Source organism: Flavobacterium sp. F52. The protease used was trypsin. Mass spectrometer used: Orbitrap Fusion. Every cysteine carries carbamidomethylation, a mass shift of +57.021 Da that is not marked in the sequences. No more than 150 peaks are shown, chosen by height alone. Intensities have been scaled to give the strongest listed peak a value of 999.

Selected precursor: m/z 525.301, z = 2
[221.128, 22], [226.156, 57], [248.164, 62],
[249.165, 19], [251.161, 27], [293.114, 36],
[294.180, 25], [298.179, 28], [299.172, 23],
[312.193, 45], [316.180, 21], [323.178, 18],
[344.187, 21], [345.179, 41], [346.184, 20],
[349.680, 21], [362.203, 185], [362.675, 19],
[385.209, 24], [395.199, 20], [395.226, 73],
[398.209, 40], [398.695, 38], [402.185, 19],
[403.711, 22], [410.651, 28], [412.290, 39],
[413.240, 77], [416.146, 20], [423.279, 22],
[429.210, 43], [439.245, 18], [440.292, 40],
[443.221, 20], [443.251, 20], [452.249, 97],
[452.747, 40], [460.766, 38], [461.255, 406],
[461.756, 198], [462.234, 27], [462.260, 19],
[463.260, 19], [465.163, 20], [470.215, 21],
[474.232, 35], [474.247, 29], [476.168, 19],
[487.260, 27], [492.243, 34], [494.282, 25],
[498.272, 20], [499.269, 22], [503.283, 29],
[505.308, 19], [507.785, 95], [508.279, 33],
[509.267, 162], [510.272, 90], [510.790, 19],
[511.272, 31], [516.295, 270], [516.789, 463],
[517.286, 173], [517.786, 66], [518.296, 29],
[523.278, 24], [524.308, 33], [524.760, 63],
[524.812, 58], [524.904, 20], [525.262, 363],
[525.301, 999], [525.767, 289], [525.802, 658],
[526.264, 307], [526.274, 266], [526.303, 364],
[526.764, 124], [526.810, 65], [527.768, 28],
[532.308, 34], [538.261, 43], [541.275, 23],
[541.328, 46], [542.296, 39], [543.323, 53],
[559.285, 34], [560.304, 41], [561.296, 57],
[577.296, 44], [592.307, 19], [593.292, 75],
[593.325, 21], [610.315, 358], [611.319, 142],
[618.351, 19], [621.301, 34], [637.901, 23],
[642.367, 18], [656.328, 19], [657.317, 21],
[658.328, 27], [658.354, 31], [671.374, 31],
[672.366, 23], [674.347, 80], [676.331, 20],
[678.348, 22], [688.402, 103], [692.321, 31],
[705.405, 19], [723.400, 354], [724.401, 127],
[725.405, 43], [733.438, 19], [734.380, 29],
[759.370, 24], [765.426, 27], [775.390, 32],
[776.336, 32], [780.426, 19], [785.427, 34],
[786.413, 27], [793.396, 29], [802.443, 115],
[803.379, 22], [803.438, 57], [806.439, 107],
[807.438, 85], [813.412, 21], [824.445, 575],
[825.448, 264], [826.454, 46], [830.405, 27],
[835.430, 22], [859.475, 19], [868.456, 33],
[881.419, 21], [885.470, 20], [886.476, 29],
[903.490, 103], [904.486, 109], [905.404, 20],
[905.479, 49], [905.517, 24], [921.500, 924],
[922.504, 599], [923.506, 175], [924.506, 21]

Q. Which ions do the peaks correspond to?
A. y2 +TK at 248.164, y3 +N at 362.203, y4 +F at 509.267, y5 +T at 610.315, y6 +I at 723.400, y7 +T at 824.445, y8 +P at 921.500, y8^2 at 461.255, b2 +KP at 226.156, b4 +TI at 440.292, b5 +T at 541.328, b6 +F at 688.402, b7 +N at 802.443, b8 +T at 903.490, b8^2 at 452.249, y3-H2O at 344.187, y3-NH3 at 345.179, y4-NH3 at 492.243, y5-H2O at 592.307, y5-NH3 at 593.292, y7-H2O at 806.439, y8-NH3 at 904.486, b6-NH3 at 671.374, b7-NH3 at 785.427, b8-H2O at 885.470, b8-NH3 at 886.476, b8-H2O^2 at 443.251, a4 at 412.290, parent-H2O^2 at 516.295, parent-NH3^2 at 516.789, parent^2 at 525.301, PTI-H2O internal at 294.180, PTI internal at 312.193, PTIT internal at 413.240, PTITF internal at 560.304, PTITFN internal at 674.347, y2 iso1 at 249.165, y3-NH3 iso1 at 346.184, b8^2 iso1 at 452.747, y8^2 iso1 at 461.756, y8^2 iso2 at 462.260, y4 iso1 at 510.272, y4 iso2 at 511.272, parent-NH3^2 iso1 at 517.286, parent-NH3^2 iso2 at 517.786, parent^2 iso1 at 525.802, parent^2 iso2 at 526.303, y5 iso1 at 611.319, y6 iso1 at 724.401, y6 iso2 at 725.405, y7-H2O iso1 at 807.438, y7 iso1 at 825.448, y7 iso2 at 826.454, y8 iso1 at 922.504, y8 iso2 at 923.506, y8 iso3 at 924.506

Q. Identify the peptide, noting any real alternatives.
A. KPTITFNTK (99%)

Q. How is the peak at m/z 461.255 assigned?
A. Ion y8^2 is the peak at m/z 461.255: the last 8 residues (PTITFNTK), charge 2+.

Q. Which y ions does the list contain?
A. y2, y3, y4, y5, y6, y7 and y8.

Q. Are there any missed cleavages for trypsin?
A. None.